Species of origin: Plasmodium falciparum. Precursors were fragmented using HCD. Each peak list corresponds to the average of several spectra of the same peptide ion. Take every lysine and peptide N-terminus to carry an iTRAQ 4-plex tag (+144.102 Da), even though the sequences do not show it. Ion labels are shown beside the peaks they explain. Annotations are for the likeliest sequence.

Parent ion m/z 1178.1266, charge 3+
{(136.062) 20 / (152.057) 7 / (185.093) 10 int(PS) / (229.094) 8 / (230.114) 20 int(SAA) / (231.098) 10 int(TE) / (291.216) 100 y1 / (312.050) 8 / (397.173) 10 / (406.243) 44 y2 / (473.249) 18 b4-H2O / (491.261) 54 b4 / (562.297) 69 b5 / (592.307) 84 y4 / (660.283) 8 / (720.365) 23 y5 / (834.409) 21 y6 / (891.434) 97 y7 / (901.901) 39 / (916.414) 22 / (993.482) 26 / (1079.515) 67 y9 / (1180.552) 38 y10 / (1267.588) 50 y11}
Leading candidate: STSAAST[Phospho]S[Phospho]DEISGS[Phospho]EGPSTESTSTGNQGEDK [0.10] or STSAAST[Phospho]S[Phospho]DEISGSEGPS[Phospho]TESTSTGNQGEDK [0.10] or STSAAS[Phospho]TS[Phospho]DEISGS[Phospho]EGPSTESTSTGNQGEDK [0.10] or STSAAS[Phospho]TS[Phospho]DEISGSEGPS[Phospho]TESTSTGNQGEDK [0.10]